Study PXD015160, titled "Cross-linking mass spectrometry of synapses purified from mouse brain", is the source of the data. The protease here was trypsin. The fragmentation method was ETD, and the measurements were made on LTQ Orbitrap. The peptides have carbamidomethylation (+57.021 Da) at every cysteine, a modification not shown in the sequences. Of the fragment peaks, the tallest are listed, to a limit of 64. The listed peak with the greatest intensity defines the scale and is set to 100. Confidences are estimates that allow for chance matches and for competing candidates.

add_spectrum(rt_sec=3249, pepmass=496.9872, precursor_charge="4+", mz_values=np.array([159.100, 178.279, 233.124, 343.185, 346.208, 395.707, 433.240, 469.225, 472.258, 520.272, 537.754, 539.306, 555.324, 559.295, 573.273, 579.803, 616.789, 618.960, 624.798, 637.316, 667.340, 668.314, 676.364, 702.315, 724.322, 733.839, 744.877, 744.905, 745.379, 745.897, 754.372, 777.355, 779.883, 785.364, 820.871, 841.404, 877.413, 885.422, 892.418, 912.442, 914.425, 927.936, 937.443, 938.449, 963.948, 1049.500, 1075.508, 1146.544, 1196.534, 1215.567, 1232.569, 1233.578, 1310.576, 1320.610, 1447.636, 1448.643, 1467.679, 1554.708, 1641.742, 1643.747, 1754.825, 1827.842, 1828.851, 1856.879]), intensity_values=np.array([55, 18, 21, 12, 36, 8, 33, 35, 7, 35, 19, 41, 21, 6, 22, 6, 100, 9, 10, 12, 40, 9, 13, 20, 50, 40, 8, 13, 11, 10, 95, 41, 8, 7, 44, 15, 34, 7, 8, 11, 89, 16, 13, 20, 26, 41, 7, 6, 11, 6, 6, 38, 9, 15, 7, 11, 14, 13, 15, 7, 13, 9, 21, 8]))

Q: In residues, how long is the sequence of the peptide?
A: 19 amino acid residues.

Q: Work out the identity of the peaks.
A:
- y5+, 555.324
- z1+, 159.100
- z3+, 343.185
- z5+, 539.306
- z6+, 676.364
- z8++, 395.707
- z9+, 937.443
- z9++, 469.225
- z10++, 537.754
- z11++, 573.273
- z12+, 1232.569
- z12++, 616.789
- z14++, 733.839
- z15++, 777.355
- z16++, 820.871
- z17++, 877.413
- z18++, 927.936
- z18+++, 618.960
- c2+, 233.124
- c3+, 346.208
- c4+, 433.240
- c5+, 520.272
- c6+, 667.340
- c7+, 754.372
- c8+, 841.404
- c9+, 912.442
- c10+, 1049.500
- c11+, 1196.534
- c13+, 1310.576
- c14+, 1447.636
- c14++, 724.322
- c16+, 1643.747
- c18+, 1827.842
- c18++, 914.425
- z9+H+, 938.449
- z10+H+, 1075.508
- z11+H+, 1146.544
- z12+H+, 1233.578
- z13+H+, 1320.610
- z14+H+, 1467.679
- z15+H+, 1554.708
- z16+H+, 1641.742
- z17+H+, 1754.825
- c14+ isotope, 1448.643

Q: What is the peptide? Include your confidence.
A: NTLSSFSSAHM(ox)GGHVPSPR - high, 99%

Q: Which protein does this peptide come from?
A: Isoform 2 of Myotubularin-related protein 5 (Sbf1, Q6ZPE2-2), residues 1262 to 1280.